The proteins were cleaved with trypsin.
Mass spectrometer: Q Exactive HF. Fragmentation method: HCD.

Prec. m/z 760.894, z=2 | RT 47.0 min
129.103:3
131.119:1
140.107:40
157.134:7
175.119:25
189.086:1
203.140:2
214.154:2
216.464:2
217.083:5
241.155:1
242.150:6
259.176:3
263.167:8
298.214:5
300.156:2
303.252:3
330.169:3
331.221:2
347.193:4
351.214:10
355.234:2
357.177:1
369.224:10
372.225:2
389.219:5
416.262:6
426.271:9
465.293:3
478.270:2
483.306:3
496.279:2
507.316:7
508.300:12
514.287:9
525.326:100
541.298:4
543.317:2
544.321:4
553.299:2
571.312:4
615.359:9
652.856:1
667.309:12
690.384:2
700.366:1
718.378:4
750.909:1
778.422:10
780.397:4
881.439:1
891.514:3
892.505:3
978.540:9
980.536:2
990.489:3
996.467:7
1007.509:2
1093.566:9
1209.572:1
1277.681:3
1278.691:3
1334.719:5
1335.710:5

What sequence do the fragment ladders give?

Precursor: m/z 760.894; charge: 2+; neutral mass: 1519.773 Da.

y series read C-terminus first; origin at water plus a proton (19.018):
y1 175.119: +156.101 = R
y2 331.221: +156.102 = R
y4 525.326: +194.105 = perhaps P + P
y? 1007.509: +482.183 = a gap of unknown composition
Subtracting the last y ion from MH+: 513.27 = a gap of unknown composition

b series, N-terminal end first, starting from the mass of a proton (1.007):
b2 217.083: +216.076 = possibly C + L/I, or D + T, or E + S (order not shown)
b3 330.169: +113.086 = L/I
b? 514.287: +184.118 = possibly A + L/I (order not shown)
b? 571.312: +57.025 = G
b? 718.378: +147.066 = F
b? 881.439: +163.061 = Y
b? 996.467: +115.028 = D

These singly charged ions give only part of the sequence: [216.076 Da]L[184.118 Da]GFYD[194.105 Da]RR. L stands for leucine or isoleucine, which have the same mass.

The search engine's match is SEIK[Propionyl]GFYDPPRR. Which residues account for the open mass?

216.076: SE, 216.075 by calculation
184.118: K[Propionyl], 184.121 by calculation
194.105: PP, 194.106 by calculation
Whole peptide: calculated 1519.778 Da, measured 1519.773.

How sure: fairly high, 90%
Assigned peaks: [(175.119, "y1"), (331.221, "y2"), (525.326, "y4"), (1007.509, "y8"), (652.856, "y10^2"), (217.083, "b2"), (330.169, "b3"), (514.287, "b4"), (571.312, "b5"), (718.378, "b6"), (881.439, "b7"), (996.467, "b8"), (507.316, "y4-18"), (508.300, "y4-17"), (990.489, "y8-17"), (496.279, "b4-18"), (553.299, "b5-18"), (700.366, "b6-18"), (189.086, "a2"), (543.317, "a5"), (690.384, "a6"), (214.154, "int K[Propionyl]G-28"), (242.150, "int K[Propionyl]G"), (298.214, "int IK[Propionyl]"), (351.214, "int PPR"), (355.234, "int IK[Propionyl]G"), (389.219, "int K[Propionyl]GF")]